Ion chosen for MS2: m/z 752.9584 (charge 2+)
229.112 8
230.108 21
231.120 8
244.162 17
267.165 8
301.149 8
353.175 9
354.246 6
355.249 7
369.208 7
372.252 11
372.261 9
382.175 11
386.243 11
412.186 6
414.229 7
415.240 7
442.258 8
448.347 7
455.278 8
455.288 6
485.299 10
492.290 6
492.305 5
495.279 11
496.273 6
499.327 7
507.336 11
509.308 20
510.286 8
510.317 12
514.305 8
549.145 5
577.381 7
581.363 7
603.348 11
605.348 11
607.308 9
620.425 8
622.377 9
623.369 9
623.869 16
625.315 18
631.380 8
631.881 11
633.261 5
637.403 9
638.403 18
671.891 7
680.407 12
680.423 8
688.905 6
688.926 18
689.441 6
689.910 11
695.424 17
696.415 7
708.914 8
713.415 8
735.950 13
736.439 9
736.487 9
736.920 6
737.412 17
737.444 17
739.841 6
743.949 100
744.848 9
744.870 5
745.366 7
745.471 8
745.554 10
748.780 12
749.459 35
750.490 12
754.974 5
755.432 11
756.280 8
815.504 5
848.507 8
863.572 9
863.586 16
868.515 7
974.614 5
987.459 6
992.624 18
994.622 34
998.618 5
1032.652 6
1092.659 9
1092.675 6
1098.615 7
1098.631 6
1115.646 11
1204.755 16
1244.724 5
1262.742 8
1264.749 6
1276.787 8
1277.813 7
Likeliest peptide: QTALVELLKHKPK [near certain, 99%]
Calculated mass: 1503.9137 Da; Precursor error: -7.6 ppm; Matched intensity: 41%; Bonds covered: 11 of 12; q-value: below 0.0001; Stretches of unproven order: P12-K13
What each peak is:
230.108: b(2)
244.162: y(2)
301.149: b(3)
354.246: y(3)-H2O
372.261: y(3)
414.229: b(4)
492.290: y(4)-NH3
495.279: b(5)-H2O
496.273: b(5)-NH3
507.336: LKHK internal
509.308: y(4)
622.377: b(11)-H2O^2
625.315: b(6)-NH3
631.380: b(11)^2
631.881: b(11)^2 M+1
637.403: y(5)
638.403: y(11)^2
680.423: y(12)-NH3^2
688.926: y(12)^2
737.412: b(7)-H2O
743.949: p-H2O^2
750.490: y(6)
755.432: b(7)
863.586: y(7)
868.515: b(8)
974.614: y(8)-H2O
992.624: y(8)
1115.646: b(10)-H2O
1204.755: y(10)
1244.724: b(11)-NH3

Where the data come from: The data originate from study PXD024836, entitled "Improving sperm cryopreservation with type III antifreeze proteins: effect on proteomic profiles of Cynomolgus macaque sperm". Recorded for this sample: organism: Macaca fascicularis; material: sperm. Cleavage enzyme: trypsin. Acquired on timsTOF Pro.